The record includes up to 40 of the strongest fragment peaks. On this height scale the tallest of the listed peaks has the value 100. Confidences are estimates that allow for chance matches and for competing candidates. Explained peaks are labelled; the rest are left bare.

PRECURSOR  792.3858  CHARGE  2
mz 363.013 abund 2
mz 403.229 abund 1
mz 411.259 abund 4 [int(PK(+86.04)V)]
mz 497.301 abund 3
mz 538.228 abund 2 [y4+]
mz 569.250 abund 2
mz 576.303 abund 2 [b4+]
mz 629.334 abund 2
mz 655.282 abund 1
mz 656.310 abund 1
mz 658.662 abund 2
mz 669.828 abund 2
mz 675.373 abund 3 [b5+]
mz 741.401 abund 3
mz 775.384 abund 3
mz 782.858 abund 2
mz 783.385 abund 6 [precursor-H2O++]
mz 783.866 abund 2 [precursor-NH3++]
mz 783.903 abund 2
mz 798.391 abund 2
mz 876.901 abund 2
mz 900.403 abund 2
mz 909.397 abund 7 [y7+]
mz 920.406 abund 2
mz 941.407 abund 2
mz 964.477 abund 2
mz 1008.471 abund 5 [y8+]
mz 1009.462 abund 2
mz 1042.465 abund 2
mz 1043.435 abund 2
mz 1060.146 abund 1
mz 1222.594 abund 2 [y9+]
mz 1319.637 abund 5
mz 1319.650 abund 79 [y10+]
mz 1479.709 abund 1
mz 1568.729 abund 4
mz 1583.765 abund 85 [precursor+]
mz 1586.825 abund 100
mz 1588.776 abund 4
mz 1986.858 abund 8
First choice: YTPK(+86.04)VLEEM(+15.99)ESR
Confidence: tentative
Not ruled out: none in contention

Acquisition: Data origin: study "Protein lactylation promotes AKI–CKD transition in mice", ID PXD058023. Sampled organism(s): Mus musculus. Experimental condition: material: kidney. The protease here was trypsin. For these measurements the instrument was timsTOF Pro. Fragment m/z values are singly charged equivalents where a charge could be assigned, and as recorded otherwise.